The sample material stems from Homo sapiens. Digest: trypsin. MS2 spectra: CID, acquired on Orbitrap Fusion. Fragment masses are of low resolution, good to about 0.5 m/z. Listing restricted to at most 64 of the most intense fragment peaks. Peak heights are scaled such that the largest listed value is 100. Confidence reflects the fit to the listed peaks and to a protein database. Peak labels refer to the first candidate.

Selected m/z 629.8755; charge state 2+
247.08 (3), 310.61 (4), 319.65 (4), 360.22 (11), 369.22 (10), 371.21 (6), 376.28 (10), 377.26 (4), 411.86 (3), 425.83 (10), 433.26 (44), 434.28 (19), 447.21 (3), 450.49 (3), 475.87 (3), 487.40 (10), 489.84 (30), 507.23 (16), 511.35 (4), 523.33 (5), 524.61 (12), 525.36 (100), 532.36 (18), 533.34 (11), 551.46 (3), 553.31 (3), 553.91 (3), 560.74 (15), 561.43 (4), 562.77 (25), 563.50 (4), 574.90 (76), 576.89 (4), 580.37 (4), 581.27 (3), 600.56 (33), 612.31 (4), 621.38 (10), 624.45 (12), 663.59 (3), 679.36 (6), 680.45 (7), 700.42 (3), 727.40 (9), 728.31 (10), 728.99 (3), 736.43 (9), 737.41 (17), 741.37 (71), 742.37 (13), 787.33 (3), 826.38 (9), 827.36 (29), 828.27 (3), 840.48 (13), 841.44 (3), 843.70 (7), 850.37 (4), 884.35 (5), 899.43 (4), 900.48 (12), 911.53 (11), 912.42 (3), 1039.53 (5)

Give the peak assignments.
433.26,y2
532.36,y3
360.22,b3
376.28,y1
727.40,b6
736.43,y5
826.38,b7
679.36,y4
523.33,b4
580.37,b5
899.43,y6
247.08,b2
450.49,y6^2

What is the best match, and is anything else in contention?
1. FVLYGFVGK(tmt)	near certain